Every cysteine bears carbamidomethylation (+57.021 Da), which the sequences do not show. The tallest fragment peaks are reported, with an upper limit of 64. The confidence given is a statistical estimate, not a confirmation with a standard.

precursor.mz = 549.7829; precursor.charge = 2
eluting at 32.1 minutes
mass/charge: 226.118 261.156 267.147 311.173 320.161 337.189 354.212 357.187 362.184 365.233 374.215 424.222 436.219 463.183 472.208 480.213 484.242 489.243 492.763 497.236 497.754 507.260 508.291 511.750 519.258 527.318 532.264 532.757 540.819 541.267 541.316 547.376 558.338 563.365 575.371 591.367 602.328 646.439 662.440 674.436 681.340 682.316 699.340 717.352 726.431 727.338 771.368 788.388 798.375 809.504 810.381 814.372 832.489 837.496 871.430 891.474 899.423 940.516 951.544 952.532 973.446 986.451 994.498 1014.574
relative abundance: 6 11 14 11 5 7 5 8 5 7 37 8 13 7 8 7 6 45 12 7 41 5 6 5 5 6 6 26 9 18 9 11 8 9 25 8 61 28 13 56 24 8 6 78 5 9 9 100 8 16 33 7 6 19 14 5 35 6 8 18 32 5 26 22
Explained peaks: y3 at 374.215 | y4 at 489.243 | y5 at 602.328 | y6 at 717.352 | y7 at 788.388 | y8 at 871.430 | y8++ at 436.219 | y9++ at 492.763 | b3 at 311.173 | b5 at 497.236 | y3-NH3 at 357.187 | y6-H2O at 699.340 | y7-NH3 at 771.368 | y9-NH3++ at 484.242 | b5-NH3 at 480.213 | parent-NH3++ at 541.267 | DLDQ internal at 472.208
Possible peptides:
1. NLT[Dehydrated]ADLDQAR | 90%
Mods: dehydration on T3
Molecular formula: C45H75N15O17
Calculated mass: 1097.5465 Da
Precursor error: +4.3 ppm
Cleavages seen: 7 of 9
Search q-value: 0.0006
Residues whose order the peaks leave open: Q8-R10

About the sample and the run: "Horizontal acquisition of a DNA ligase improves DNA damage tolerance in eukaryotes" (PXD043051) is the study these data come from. The sample comes from Adineta vaga. Experimental condition: material: whole animal soluble protein extract. Digestion: trypsin. The instrument in this experiment was timsTOF Pro.